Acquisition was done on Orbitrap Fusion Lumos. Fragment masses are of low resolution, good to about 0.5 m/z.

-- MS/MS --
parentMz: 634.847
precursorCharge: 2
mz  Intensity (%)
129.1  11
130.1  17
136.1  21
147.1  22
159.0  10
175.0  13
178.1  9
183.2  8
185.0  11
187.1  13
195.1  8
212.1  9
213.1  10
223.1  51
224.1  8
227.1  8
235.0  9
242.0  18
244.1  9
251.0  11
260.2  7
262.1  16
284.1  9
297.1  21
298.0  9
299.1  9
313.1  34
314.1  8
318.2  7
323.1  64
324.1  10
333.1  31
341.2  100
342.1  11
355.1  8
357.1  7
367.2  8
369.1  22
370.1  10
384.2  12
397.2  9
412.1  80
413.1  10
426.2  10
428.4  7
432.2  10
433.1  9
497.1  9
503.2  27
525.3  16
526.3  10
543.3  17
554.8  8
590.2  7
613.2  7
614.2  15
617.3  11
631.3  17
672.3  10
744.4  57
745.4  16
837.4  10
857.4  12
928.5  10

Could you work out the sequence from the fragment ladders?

Taking the precursor at m/z 634.847 with its charge of 2+, we get a neutral mass of 1267.679 Da.

y-ion series, C-terminus onward, starting at 19.018 (water plus a proton):
y1 147.1: +128.1 = K/Q
y2 262.1: +115.0 = D
y3 333.1: +71.0 = A
y4 432.2: +99.1 = V
y5 503.2: +71.0 = A
y6 631.3: +128.1 = K/Q
y7 744.4: +113.1 = L/I
y8 857.4: +113.0 = L/I
y9 928.5: +71.1 = A
Last y -> MH+ (whole peptide): 340.2 = an unresolved gap

Start at 1.007 (a proton) and follow the b series from the N-terminus:
b2 213.1: +212.1 = a gap, perhaps D + P, or L/I + V
b3 341.2: +128.1 = K/Q
b4 412.1: +70.9 = A
b5 525.3: +113.2 = L/I
b ion 837.4: +312.1 = a gap consistent with R + R

That gives [gap 212.1](K/Q)ALL(K/Q)AVAD(K/Q); these steps do not settle the rest. I and L are not distinguished.

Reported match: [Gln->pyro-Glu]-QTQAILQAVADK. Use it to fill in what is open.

The gap of 212.1 is [Gln->pyro-Glu]-QT, calculated 212.080.
Total: 1267.677 Da calculated, 1267.679 Da from the precursor.

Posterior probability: 99%
Peaks accounted for:
129.1	y1-H2O
130.1	y1-NH3
147.1	y1
185.0	a2
195.1	b2-H2O
213.1	b2
244.1	y2-H2O
262.1	y2
313.1	a3
323.1	b3-H2O
333.1	y3
341.2	b3
384.2	a4
412.1	b4
413.1	b4 M+1
432.2	y4
503.2	y5
525.3	b5
613.2	y6-H2O
631.3	y6
744.4	y7
745.4	y7 M+1
837.4	b8
857.4	y8
928.5	y9